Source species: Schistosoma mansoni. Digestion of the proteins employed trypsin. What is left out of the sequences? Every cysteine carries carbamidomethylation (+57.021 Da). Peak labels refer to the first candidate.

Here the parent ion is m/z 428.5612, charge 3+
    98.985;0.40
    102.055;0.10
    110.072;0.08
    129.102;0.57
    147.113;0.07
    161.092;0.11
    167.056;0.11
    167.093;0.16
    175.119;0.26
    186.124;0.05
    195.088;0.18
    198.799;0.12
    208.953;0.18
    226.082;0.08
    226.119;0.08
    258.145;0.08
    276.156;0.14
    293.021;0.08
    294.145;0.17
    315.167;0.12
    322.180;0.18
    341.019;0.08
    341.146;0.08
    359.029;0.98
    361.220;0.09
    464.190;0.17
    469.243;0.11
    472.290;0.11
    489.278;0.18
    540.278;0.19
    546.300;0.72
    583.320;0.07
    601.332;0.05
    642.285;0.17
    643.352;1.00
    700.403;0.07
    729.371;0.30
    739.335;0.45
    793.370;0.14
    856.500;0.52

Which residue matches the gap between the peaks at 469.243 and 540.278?
Observed 71.035, residue mass 71.037, matched to alanine (A).

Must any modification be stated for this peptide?
None to report.

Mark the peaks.
175.119 y1; 361.220 y3; 489.278 y4; 546.300 y5; 643.352 y6; 322.180 y6++; 315.167 b3; 469.243 b5; 540.278 b6; 226.119 b5-H2O++; 341.146 int. DPGA

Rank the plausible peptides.
AKDPGATPGQSVR [99%]

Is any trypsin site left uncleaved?
Missed sites: 1, after K2.

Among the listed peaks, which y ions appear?
y1, y3, y4, y5 and y6.